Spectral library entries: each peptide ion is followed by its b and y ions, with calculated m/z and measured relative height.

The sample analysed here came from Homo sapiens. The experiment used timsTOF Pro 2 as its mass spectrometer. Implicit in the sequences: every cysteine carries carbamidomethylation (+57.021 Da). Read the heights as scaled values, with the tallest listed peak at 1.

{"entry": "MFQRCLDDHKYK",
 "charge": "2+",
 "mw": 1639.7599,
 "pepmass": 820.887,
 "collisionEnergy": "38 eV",
 "peak_list": [[310.176,1.000,"y2"],[575.330,0.844,"y4"],[690.357,0.456,"y5"],[951.418,0.789,"b7"],[1066.444,0.978,"b8"],[1078.499,0.389,"y8"],[1203.503,0.755,"b9"]]}

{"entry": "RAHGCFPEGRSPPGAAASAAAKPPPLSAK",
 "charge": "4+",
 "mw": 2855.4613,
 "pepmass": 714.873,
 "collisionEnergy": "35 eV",
 "peak_list": [[515.319,0.254,"y5"],[569.335,0.486,"y12++"],[582.257,0.548,"b5"],[612.372,0.469,"y6"],[640.372,0.424,"y14++"],[676.817,0.531,"b12++"],[709.424,0.672,"y7"],[725.344,0.288,"b13++"],[837.519,0.463,"y8"],[939.445,0.435,"b19++"],[974.963,0.576,"b20++"],[979.594,0.277,"y10"],[1010.482,0.486,"b21++"],[1074.529,1.000,"b22++"],[1168.543,0.356,"b10"],[1171.582,0.299,"b24++"]]}

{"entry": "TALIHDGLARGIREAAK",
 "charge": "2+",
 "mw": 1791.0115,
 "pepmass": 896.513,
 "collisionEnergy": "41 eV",
 "peak_list": [[399.260,0.531,"b4"],[651.346,0.635,"b6"],[744.436,0.958,"y7"],[900.537,0.583,"y8"],[1141.680,1.000,"y11"]]}

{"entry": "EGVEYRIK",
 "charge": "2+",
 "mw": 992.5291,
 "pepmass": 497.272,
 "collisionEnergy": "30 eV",
 "peak_list": [[286.140,0.299,"b3"],[415.182,0.191,"b4"],[416.298,0.199,"y3"],[579.361,0.557,"y4"],[708.404,1.000,"y5"],[734.347,0.252,"b6"],[807.472,0.305,"y6"],[847.431,0.282,"b7"],[864.494,0.316,"y7"]]}

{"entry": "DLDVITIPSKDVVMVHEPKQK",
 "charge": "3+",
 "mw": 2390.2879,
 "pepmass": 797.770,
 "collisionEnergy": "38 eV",
 "peak_list": [[344.145,0.279,"b3"],[383.714,0.431,"y6++"],[443.214,1.000,"b4"],[500.319,0.121,"y4"],[556.298,0.352,"b5"],[597.837,0.379,"y10++"],[629.362,0.172,"y5"],[657.345,0.238,"b6"],[719.398,0.145,"y12++"],[762.914,0.217,"y13++"],[763.910,0.348,"b14++"],[766.421,0.241,"y6"],[770.429,0.224,"b7"],[811.440,0.448,"y14++"],[813.445,0.559,"b15++"],[865.489,0.634,"y7"],[867.982,0.317,"y15++"],[918.506,0.348,"y16++"],[975.048,0.472,"y17++"],[996.530,0.245,"y8"],[1059.069,0.524,"b19++"],[1082.096,0.303,"y19++"],[1095.598,0.224,"y9"],[1197.636,0.183,"b11"],[1395.773,0.121,"b13"],[1526.813,0.190,"b14"],[1625.882,0.031,"b15"]]}

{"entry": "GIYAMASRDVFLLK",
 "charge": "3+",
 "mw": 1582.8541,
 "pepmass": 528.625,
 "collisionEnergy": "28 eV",
 "peak_list": [[260.197,1.000,"y2"],[334.176,0.693,"b3"],[405.213,0.979,"b4"],[425.716,0.497,"b8++"],[524.811,0.402,"y9++"],[590.331,0.852,"y10++"],[625.850,0.571,"y11++"],[707.382,0.852,"y12++"],[977.578,0.545,"y8"],[1048.615,0.360,"y9"],[1250.693,0.323,"y11"]]}

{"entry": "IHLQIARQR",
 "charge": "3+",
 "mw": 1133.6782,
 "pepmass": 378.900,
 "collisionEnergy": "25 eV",
 "peak_list": [[251.150,0.128,"b2"],[265.662,0.142,"y4++"],[303.178,0.125,"y2"],[364.234,0.034,"b3"],[386.233,0.314,"y6++"],[442.775,1.000,"y7++"],[459.279,0.100,"y3"],[492.293,0.098,"b4"],[511.304,0.273,"y8++"],[530.316,0.155,"y4"],[643.400,0.095,"y5"],[771.458,0.163,"y6"],[884.542,0.104,"y7"]]}

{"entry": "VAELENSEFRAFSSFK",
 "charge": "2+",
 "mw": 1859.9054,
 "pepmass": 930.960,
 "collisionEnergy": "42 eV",
 "peak_list": [[300.155,1.000,"b3"],[381.213,0.700,"y3"],[413.239,0.823,"b4"],[468.245,0.715,"y4"],[615.314,0.208,"y5"],[656.325,0.438,"b6"],[686.351,0.531,"y6"],[842.452,0.746,"y7"],[989.520,0.185,"y8"],[1118.563,0.646,"y9"],[1205.595,0.146,"y10"],[1246.606,0.408,"b11"],[1319.638,0.369,"y11"],[1448.680,0.708,"y12"]]}

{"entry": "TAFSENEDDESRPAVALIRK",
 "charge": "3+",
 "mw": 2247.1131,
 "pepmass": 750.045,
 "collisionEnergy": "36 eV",
 "peak_list": [[536.235,0.673,"b5"],[555.859,0.658,"y10++"],[620.380,0.515,"y11++"],[677.894,0.413,"y12++"],[735.407,0.536,"y13++"],[799.928,0.475,"y14++"],[856.950,0.577,"y15++"],[860.376,0.607,"b16++"],[867.577,0.449,"y8"],[921.471,0.444,"y16++"],[964.987,0.291,"y17++"],[1038.521,1.000,"y18++"],[1051.511,0.245,"b19++"]]}